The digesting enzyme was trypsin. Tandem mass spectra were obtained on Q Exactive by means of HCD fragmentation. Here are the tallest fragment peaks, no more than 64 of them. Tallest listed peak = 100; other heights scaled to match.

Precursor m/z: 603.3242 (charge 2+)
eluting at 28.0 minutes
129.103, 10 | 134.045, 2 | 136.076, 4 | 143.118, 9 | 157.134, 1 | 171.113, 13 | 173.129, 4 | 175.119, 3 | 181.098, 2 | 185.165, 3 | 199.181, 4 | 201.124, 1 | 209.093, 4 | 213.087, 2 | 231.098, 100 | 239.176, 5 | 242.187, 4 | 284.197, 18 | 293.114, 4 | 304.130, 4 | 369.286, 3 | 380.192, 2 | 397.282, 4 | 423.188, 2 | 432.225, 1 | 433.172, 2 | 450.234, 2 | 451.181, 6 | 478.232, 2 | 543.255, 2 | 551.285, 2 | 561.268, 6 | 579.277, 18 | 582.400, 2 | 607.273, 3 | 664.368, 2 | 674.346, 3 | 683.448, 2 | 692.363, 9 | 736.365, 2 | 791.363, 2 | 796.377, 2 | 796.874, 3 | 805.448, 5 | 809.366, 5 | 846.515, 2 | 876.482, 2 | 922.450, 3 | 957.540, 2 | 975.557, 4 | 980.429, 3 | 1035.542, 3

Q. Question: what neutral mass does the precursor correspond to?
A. By the relation M = (m/z − 1.00728) × 2, M is 1204.634 Da.

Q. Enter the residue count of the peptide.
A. 11 residues in total.

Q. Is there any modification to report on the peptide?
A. No, nothing to report.

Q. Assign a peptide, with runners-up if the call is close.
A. VAIIKGTYEPD
Estimated probability: 99%

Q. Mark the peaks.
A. 134.05 = y1, 136.08 = immonium Y, 143.12 = a2, 171.11 = b2, 213.09 = y2-H2O, 231.10 = y2, 242.19 = internal IK, 284.20 = b3, 293.11 = internal YE, 369.29 = a4, 397.28 = b4, 450.23 = internal KGTY, 451.18 = internal GTYE, 582.40 = b6, 683.45 = b7, 791.36 = y7-H2O, 809.37 = y7, 846.52 = b8, 922.45 = y8, 957.54 = b9-H2O, 975.56 = b9, 1035.54 = y9

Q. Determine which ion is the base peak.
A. The ion y2 gives the peak at m/z 231.098; it corresponds to the last 2 residues (PD), charge 1+.

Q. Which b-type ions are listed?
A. b2, b3, b4, b6, b7, b8 and b9.